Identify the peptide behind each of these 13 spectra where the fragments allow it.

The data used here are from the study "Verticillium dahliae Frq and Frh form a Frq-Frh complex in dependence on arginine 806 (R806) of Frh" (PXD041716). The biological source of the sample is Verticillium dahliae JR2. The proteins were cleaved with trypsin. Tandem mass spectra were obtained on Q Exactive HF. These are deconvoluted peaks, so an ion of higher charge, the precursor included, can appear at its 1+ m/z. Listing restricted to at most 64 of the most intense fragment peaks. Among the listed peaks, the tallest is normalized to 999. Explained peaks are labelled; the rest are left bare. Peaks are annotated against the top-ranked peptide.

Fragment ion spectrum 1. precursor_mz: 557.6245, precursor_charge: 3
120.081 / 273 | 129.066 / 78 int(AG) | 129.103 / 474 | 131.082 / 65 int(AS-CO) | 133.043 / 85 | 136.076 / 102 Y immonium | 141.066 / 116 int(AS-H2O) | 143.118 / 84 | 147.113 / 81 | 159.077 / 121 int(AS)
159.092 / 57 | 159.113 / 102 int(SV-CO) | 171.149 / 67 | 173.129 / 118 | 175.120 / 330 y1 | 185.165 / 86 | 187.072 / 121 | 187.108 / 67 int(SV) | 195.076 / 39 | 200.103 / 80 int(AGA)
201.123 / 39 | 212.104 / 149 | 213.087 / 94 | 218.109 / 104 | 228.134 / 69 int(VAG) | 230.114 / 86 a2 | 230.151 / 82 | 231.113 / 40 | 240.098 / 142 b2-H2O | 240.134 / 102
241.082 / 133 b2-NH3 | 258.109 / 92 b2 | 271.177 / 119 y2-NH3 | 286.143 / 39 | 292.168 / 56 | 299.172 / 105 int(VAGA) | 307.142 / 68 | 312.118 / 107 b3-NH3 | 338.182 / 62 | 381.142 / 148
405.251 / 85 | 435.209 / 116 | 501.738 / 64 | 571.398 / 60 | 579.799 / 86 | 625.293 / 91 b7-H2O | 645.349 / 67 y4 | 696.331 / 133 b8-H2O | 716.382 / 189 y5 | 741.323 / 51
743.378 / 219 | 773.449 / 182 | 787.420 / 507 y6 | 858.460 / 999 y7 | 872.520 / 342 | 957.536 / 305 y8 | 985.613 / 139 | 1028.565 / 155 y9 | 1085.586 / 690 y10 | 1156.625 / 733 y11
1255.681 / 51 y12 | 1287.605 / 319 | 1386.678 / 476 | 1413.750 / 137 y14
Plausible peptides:
#1 QEASVAGAVAAAH[Carbamidomethyl]YIR - more likely than not, 75%
#2 other - less likely, 25%

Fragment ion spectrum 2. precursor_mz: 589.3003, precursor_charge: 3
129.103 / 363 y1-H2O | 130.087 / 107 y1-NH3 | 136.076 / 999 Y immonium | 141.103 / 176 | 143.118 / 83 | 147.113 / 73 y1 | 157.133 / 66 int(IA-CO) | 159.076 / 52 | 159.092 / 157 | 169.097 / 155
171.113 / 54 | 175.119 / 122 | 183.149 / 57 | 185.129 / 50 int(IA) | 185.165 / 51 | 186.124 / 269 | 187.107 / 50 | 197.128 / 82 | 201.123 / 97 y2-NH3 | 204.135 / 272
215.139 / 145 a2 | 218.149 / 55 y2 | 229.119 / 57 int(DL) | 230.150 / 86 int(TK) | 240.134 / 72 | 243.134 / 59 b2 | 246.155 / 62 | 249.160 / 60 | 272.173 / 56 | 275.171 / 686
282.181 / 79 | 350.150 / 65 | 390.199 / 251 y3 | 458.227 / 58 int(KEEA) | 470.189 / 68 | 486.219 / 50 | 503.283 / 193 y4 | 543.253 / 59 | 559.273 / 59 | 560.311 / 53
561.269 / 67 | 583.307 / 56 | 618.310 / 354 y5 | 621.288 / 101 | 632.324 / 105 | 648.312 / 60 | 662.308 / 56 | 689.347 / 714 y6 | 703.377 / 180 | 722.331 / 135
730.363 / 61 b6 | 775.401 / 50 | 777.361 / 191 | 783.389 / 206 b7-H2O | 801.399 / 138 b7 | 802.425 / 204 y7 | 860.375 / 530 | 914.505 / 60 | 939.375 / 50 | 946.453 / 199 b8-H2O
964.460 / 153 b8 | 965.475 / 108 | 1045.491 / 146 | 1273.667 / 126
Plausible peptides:
#1 ELTKEEAYIADLD[Carbamidomethyl]AK - about even, 40%
#2 ELTKEEAYIADLDAK[Carbamidomethyl] - less likely, 35%
#3 other - less likely, 25%
The peaks do not settle the modification site.

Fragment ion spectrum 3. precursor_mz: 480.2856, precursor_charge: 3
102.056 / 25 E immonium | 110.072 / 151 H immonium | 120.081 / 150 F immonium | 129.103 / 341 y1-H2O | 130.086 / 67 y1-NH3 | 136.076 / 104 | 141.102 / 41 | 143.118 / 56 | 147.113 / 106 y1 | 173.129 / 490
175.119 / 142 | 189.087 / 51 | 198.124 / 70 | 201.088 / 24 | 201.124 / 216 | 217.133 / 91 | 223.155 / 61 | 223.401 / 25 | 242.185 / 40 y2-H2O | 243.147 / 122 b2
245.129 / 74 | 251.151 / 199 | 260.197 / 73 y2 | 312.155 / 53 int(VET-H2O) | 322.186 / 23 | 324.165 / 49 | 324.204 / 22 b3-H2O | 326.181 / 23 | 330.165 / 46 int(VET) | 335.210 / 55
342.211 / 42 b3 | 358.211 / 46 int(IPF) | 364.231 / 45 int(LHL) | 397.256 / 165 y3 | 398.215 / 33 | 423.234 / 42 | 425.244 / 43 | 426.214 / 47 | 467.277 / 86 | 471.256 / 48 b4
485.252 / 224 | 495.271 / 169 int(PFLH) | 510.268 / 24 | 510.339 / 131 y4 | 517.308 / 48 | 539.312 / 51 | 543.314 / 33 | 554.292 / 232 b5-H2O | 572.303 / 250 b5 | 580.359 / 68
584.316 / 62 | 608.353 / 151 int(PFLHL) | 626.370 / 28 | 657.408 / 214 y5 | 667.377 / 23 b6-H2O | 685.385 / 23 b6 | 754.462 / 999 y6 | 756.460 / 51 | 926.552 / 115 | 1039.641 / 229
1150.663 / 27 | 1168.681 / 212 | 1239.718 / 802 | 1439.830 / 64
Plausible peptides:
#1 [Carbamidomethyl]-GKVETIPFLHLK - more likely than not, 65%
#2 GK[Carbamidomethyl]VETIPFLHLK - less likely, 5%
#3 other - less likely, 30%
The peaks do not settle the modification site.

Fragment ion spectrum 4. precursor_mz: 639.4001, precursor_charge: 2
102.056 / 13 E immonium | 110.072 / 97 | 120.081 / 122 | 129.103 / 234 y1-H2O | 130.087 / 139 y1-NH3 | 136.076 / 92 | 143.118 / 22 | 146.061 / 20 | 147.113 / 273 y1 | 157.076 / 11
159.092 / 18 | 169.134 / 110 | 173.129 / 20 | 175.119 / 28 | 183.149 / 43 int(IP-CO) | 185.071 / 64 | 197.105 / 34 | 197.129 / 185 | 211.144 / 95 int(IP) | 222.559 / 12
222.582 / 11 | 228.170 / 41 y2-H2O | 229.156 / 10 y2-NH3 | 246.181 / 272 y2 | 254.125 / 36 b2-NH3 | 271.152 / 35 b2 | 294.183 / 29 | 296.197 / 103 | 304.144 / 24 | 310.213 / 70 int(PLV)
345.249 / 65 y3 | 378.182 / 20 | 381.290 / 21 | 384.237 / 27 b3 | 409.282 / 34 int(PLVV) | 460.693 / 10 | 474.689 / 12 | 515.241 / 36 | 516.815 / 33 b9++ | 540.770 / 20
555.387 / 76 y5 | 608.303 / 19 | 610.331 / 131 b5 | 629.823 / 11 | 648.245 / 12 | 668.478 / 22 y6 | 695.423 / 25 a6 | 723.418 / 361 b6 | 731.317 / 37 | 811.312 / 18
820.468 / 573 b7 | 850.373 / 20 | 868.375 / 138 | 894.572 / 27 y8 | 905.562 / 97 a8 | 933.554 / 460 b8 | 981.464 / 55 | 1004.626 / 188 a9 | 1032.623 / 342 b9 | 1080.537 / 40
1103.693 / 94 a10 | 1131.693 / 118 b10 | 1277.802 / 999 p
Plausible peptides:
#1 [Carbamidomethyl]-GRIPEIPLVVK - about even, 60%
#2 other - about even, 40%

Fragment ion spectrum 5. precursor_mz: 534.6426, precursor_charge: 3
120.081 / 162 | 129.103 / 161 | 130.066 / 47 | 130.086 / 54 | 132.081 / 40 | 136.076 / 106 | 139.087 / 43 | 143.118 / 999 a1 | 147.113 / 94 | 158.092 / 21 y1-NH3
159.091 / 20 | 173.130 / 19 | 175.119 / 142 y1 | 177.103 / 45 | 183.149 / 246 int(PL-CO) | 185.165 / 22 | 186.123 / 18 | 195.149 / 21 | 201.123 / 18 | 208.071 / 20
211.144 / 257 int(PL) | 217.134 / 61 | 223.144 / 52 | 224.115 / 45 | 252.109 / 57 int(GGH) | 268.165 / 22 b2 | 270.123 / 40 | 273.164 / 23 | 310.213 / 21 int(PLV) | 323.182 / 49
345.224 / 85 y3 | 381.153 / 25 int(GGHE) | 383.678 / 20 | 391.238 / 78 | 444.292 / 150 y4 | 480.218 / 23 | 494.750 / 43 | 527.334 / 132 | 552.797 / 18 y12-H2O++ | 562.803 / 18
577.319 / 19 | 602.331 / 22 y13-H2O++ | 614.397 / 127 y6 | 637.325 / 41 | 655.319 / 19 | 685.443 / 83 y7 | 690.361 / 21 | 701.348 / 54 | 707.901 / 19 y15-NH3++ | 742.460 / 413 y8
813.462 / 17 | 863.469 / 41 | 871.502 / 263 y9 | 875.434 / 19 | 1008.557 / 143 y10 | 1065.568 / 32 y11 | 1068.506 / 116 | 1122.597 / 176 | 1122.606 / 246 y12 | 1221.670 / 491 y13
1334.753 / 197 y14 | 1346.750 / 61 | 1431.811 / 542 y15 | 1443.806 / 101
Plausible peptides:
#1 [Carbamidomethyl]-LPLVGGHEGAGIVVAR - more likely than not, 80%
#2 other - less likely, 20%

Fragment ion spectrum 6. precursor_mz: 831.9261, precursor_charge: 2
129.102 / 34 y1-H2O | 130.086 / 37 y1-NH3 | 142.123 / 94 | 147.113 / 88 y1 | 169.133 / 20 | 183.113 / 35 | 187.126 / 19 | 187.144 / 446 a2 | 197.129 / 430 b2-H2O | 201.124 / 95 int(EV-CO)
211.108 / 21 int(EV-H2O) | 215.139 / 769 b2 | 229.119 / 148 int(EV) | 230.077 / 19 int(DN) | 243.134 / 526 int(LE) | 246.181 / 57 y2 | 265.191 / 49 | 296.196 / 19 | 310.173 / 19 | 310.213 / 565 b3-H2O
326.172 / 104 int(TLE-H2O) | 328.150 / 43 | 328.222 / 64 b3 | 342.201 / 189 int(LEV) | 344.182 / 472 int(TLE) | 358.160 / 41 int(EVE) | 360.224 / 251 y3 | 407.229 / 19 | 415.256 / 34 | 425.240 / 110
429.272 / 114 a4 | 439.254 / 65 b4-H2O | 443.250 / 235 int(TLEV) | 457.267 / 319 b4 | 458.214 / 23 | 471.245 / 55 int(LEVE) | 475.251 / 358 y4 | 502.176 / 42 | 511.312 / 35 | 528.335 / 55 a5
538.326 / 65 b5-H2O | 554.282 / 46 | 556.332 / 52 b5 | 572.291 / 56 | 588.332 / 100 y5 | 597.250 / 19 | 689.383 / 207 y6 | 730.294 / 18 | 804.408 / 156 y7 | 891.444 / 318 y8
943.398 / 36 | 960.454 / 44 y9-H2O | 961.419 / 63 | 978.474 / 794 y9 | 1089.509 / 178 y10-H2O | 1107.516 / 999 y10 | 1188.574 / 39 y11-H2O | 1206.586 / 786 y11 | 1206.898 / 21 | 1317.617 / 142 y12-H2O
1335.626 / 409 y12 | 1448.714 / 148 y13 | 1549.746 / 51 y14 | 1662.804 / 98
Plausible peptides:
#1 ITLEVESSDTIDNVK - almost certain, 99%
Share of listed intensity explained: 92% | Order not fixed by the main ion series: none

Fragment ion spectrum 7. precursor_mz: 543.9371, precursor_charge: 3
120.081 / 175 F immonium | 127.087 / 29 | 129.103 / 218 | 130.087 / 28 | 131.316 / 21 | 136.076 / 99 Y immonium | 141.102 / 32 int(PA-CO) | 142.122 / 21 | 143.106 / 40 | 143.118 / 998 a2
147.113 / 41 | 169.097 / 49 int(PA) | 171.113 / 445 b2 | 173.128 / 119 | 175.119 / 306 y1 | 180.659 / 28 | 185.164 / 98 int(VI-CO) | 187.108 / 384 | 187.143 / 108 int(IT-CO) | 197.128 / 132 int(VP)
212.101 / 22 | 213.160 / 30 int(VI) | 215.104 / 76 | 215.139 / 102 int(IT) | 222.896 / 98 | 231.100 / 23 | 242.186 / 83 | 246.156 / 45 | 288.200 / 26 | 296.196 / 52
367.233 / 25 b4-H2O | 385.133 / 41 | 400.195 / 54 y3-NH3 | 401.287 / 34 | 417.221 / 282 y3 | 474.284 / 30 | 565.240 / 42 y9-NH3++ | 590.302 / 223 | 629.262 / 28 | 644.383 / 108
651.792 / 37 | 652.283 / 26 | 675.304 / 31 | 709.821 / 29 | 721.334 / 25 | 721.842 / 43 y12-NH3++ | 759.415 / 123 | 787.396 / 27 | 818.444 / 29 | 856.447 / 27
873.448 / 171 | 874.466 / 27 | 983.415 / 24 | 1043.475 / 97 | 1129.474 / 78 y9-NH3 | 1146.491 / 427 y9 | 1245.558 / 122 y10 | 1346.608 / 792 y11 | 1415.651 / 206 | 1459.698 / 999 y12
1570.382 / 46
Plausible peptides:
#1 AVITVPAYFNDNQR, carrying a sodium ion in place of a proton (+21.982 Da) at an undetermined site - about even, 40%
#2 other - about even, 60%

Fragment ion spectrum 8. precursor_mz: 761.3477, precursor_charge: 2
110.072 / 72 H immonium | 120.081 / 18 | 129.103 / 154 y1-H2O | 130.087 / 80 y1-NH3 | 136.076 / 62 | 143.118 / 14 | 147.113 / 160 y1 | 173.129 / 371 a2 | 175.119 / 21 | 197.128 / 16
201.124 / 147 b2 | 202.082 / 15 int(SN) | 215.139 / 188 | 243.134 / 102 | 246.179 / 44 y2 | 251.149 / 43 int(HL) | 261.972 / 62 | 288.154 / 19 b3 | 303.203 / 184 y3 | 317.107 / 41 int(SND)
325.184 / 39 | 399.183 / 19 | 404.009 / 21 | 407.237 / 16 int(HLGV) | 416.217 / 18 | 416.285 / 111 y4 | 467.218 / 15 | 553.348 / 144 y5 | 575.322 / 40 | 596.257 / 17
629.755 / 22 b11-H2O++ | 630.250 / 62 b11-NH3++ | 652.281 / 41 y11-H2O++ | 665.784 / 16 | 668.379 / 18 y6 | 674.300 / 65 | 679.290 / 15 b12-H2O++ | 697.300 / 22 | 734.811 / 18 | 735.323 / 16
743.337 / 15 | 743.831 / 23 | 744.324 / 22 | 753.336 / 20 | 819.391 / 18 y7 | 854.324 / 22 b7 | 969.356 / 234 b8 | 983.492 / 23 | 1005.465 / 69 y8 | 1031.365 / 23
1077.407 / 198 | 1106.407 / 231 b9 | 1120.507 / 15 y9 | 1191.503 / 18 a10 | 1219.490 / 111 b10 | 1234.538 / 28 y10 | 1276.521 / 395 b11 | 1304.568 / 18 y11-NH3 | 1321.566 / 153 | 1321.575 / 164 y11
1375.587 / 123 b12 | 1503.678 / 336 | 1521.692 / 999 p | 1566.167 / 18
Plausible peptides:
#1 SLSNDWEDHLGVK with a sodium ion in place of a proton (+21.982 Da); the site is not settled - highly likely, 90%

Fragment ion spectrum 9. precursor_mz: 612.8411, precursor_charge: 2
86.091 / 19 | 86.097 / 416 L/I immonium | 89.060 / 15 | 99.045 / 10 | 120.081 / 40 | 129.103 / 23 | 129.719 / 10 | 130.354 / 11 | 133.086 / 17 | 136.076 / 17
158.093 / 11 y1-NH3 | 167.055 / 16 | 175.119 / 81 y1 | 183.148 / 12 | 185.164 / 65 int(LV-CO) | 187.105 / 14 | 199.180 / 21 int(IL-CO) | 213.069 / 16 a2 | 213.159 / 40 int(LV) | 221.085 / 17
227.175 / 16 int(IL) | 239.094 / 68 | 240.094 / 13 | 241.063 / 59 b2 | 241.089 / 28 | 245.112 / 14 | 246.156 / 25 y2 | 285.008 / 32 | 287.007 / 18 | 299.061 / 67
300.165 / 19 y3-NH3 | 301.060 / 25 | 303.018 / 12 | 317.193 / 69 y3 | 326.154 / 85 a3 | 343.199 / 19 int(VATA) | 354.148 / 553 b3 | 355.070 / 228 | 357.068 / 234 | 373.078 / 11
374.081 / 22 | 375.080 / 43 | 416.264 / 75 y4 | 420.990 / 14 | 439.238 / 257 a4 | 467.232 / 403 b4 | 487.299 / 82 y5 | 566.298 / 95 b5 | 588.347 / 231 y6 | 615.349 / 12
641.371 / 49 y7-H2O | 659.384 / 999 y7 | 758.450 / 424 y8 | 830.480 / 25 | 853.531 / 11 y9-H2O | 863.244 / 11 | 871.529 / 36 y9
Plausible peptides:
#1 C[Pyro-carbamidomethyl]PILVATAVAAR - more likely than not, 75%
#2 other - less likely, 25%

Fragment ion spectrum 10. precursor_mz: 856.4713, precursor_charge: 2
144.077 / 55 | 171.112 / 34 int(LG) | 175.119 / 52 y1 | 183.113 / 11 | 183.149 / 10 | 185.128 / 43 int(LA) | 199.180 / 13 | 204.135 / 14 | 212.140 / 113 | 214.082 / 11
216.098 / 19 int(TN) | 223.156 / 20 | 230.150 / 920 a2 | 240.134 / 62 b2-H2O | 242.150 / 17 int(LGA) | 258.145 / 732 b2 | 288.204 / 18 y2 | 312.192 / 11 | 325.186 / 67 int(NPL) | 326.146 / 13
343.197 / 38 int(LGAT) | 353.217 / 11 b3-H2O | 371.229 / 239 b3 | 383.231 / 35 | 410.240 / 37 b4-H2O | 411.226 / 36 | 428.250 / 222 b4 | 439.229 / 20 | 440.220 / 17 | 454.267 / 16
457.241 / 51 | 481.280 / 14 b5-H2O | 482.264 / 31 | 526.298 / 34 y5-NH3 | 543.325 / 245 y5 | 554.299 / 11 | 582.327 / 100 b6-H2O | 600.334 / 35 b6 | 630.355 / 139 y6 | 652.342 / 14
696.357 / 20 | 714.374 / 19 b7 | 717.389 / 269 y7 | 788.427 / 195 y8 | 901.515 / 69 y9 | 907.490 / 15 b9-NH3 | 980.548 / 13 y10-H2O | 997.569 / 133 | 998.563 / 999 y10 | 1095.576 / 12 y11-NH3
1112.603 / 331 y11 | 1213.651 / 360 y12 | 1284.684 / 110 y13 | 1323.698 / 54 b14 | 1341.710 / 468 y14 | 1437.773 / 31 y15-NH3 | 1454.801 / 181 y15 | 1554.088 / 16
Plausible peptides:
#1 [Carbamidomethyl]-SILGATNPLASSPGTIR - about even, 40%
#2 other - about even, 60%

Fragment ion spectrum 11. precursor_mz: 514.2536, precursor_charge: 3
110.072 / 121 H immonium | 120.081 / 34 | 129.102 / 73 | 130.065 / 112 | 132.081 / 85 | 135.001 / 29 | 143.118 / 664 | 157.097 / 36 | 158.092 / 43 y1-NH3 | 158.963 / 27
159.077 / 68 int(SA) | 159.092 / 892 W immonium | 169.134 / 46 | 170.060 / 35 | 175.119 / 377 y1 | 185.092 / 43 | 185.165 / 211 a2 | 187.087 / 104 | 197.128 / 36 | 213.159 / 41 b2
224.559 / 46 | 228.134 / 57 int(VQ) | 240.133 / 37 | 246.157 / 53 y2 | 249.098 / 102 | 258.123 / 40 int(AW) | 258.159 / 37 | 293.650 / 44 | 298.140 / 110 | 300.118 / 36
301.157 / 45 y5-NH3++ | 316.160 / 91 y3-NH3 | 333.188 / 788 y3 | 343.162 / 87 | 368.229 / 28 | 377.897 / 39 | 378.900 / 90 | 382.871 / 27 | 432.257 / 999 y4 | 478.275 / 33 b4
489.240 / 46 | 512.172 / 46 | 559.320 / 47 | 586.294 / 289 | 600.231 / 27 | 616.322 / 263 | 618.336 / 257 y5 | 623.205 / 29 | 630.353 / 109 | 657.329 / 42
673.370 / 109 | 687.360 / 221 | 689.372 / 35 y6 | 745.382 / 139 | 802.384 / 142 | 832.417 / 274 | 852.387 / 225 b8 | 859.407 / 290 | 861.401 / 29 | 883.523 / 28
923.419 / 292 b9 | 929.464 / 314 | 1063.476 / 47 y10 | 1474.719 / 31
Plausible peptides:
#1 IVQHSN[Deamidated]GDAWVSAR - highly likely, 95%
Share of listed intensity explained: 51% | Order not fixed by the main ion series: I1-V2, Q3-H4, S5-D8

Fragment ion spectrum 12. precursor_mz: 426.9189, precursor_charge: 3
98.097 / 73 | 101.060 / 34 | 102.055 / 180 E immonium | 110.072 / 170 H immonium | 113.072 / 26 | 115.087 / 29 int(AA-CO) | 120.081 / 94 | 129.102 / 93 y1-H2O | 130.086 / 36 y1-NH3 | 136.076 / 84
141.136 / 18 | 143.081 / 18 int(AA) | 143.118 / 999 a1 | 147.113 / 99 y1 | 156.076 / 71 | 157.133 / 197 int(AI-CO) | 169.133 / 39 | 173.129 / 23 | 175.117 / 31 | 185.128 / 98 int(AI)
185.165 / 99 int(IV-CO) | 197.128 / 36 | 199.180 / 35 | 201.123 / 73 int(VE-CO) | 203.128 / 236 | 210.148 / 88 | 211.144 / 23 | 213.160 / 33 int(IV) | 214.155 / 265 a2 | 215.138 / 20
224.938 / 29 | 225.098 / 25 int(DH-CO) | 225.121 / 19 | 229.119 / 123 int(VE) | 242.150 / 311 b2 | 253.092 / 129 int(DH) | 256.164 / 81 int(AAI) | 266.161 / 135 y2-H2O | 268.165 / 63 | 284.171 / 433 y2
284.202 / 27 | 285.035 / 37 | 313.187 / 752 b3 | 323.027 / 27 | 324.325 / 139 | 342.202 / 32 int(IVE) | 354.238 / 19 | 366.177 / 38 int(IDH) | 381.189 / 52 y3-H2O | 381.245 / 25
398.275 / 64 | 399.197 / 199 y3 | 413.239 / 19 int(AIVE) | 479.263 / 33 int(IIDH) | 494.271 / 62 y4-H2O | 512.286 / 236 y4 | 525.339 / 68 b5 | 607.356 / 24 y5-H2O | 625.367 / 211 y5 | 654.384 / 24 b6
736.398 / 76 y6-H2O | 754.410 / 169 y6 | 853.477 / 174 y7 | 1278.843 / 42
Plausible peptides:
#1 [Carbamidomethyl]-LAAIVEIIDHK - more likely than not, 75%
#2 other - less likely, 25%

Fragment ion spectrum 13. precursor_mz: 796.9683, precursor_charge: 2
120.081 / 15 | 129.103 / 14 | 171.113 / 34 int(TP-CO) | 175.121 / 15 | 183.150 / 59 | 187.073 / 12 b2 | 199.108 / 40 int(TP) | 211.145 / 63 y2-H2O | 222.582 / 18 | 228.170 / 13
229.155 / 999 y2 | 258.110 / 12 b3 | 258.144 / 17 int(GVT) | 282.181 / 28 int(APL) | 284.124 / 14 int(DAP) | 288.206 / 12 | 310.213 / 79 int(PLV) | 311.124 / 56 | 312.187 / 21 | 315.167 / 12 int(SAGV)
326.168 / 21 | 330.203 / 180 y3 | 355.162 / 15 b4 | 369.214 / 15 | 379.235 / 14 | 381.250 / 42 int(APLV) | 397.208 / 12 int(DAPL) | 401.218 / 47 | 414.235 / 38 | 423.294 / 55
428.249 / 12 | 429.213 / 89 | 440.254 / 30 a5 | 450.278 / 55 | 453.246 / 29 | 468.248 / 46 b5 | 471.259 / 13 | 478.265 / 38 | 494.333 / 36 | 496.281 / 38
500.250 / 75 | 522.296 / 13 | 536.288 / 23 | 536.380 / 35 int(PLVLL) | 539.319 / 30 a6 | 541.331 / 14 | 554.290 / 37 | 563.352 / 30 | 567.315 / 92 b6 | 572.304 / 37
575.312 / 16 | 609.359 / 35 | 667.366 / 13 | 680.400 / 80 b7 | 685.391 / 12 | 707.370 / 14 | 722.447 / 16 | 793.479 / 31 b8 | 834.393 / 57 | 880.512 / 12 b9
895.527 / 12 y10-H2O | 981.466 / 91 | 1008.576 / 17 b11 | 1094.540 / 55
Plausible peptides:
#1 ADAPLVLLSAGVGVTPL - almost certain, 99%
Share of listed intensity explained: 61% | Order not fixed by the main ion series: A1-D2, A10-G11, V12-V14, P16-L17